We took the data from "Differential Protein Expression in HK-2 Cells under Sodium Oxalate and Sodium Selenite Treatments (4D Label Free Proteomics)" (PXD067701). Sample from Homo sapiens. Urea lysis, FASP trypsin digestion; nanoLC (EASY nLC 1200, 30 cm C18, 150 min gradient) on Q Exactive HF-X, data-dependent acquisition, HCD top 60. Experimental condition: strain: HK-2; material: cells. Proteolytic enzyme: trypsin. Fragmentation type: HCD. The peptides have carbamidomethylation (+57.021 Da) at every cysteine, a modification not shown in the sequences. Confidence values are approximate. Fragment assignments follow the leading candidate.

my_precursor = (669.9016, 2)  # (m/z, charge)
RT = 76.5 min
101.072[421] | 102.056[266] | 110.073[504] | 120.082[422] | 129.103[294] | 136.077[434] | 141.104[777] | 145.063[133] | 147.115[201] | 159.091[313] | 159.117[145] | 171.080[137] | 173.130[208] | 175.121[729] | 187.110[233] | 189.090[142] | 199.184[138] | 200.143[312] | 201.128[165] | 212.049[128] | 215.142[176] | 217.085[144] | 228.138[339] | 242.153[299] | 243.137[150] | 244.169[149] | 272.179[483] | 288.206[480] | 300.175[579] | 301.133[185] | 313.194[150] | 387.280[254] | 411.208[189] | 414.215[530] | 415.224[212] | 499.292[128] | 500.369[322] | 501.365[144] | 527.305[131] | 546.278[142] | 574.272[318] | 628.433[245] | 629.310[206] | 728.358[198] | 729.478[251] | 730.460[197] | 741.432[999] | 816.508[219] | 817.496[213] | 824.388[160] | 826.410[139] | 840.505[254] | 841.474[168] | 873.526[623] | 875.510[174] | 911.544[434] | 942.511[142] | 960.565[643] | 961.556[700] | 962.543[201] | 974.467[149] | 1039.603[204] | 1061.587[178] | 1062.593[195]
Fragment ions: y6 741.43, y1 175.12, y2 288.21, y8 911.54, immonium Q 101.07, immonium E 102.06, y7 840.51, b2 187.11, y9 1039.60, a2 159.12, b5 499.29
Assignment: SVLQAVPLNELR, very strong, 99%
PTMs: none | Elemental formula: C59H103N17O18 | Share of listed intensity explained: 23% | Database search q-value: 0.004 | Protein match: 26S proteasome non-ATPase regulatory subunit 5 (PSMD5, Q16401) | Organism: Homo sapiens | Measured neutral mass: 1337.789 Da | Cleavage: one end was not made by the enzyme | Residues the ladder does not order: S1-V2, P7-E10